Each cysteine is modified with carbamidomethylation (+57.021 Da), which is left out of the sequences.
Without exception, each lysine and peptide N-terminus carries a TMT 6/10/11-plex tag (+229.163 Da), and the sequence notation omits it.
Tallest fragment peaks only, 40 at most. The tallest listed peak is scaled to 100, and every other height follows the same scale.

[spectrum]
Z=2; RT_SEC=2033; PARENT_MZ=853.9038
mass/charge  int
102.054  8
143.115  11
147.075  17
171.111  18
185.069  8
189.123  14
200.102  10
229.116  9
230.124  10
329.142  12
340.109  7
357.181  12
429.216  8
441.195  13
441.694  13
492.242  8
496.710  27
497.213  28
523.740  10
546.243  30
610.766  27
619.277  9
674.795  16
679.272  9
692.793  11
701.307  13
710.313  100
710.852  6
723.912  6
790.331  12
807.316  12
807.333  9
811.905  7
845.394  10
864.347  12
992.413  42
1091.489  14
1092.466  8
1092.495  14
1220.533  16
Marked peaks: {"189.12": "y2", "679.27": "b3", "807.33": "b4", "864.35": "b5", "992.41": "b6", "1091.49": "b7", "1220.53": "b8", "171.11": "y2-H2O", "845.39": "precursor-NH3++", "102.05": "E immonium", "1092.50": "b7 iso1"}
Leading candidate: CCEQGQVEQAVGL
Confidence: very high
Modifications: only the fixed ones
Elemental formula: C66[13C]4H116N19[15N]O25S2
Monoisotopic mass: 1705.7966 Da
Backbone bonds with an ion: 7 of 12
Cleavage: one end was not made by the enzyme
Residues whose order the peaks leave open: C1-E3, Q9-V11, G12-L13

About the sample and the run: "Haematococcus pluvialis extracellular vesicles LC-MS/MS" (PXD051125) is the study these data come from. Sample details: organism: Haematococcus pluvialis; material: extracellular vesicles from culture medium; treatment: high light (350 µmol/m2/s) and sodium acetate (45 mM) stress; extract: exosome protein extraction kit, tryptic peptides; method: TMT labelling, HPLC fractionation, LC-MS/MS. The digest was prepared with trypsin.